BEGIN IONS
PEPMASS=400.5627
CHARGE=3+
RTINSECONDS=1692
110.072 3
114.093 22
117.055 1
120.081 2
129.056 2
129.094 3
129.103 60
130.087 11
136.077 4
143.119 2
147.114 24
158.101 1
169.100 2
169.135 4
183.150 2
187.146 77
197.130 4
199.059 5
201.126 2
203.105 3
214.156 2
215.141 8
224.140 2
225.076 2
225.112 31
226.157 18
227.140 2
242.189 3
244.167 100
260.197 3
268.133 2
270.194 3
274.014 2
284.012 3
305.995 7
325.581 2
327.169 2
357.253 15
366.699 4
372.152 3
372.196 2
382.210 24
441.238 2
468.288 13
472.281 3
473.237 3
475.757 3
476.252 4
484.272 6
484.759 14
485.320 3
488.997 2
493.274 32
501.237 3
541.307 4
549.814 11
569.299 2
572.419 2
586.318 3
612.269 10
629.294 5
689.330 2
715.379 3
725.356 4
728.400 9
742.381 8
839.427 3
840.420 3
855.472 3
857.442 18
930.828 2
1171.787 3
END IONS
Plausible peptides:
1) TLKENEQIPK (almost certain, 99%)
Formula: C52H90N14O18; Theoretical neutral mass: 1198.6558 Da; Precursor error: +8.8 ppm; Matched intensity: 68%; Bonds covered: 8 of 9; Protein match: N-chimaerin (CHN1, P15882); Residues: 192-201; Protein's organism: Homo sapiens; Measured neutral mass: 1198.666 Da
Assignments: 244.167 [y2+], 187.146 [a2+], 129.103 [y1-H2O+], 493.274 [y8++], 147.114 [y1+], 857.442 [y7+], 226.157 [y2-H2O+], 357.253 [y3+], 484.759 [y8-NH3++], 468.288 [y4-NH3+], 549.814 [y9++], 130.087 [y1-NH3+], 728.400 [y6+], 215.141 [b2+], 484.272 [y8-H2O++], 197.130 [b2-H2O+], 541.307 [y9-NH3++], 372.152 [internal-NEQ], 839.427 [y7-H2O+], 242.189 [internal-LK], 472.281 [b4+], 586.318 [b5+], 501.237 [internal-KENE], 840.420 [y7-NH3+], 569.299 [b5-NH3+], 227.140 [y2-NH3+]

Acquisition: The sample derives from Homo sapiens. Frag. method: HCD.